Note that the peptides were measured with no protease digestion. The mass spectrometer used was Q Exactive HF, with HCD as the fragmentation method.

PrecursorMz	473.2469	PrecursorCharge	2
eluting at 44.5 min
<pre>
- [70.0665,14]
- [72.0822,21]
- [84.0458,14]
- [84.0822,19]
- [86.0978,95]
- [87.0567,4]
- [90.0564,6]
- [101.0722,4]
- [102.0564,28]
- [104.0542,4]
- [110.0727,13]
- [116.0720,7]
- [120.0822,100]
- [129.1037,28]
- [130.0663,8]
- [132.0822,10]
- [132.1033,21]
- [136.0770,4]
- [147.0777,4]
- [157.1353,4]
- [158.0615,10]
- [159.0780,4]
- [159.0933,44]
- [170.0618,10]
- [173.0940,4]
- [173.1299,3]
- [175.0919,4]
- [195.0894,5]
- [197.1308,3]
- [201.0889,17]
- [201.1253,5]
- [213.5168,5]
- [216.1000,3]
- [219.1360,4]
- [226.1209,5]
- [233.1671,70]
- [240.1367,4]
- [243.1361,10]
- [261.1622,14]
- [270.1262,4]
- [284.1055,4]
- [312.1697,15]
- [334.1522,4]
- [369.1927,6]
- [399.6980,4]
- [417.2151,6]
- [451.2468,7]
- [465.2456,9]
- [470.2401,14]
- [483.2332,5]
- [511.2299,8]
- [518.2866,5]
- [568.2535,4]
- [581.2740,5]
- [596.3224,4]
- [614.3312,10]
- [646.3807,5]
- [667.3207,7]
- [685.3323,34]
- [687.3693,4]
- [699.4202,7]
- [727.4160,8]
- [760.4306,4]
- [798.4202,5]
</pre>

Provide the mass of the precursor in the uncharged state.
That works out to 944.479 Da: (m/z − 1.00728) × 2.

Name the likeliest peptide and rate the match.
FLSQTGHGV - 0.99

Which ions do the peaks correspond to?
- 72.08: Imm-V
- 84.05: Imm-Q-17
- 86.10: Imm-L/I
- 101.07: Imm-Q
- 110.07: Imm-H
- 120.08: Imm-F
- 159.08: internal TG
- 173.13: internal LS-28
- 195.09: internal GH
- 201.13: internal LS
- 216.10: internal SQ
- 233.17: a2
- 261.16: b2
- 312.17: y3
- 369.19: y4
- 470.24: y5
- 581.27: y6-17
- 667.32: y7-18
- 685.33: y7
- 798.42: y8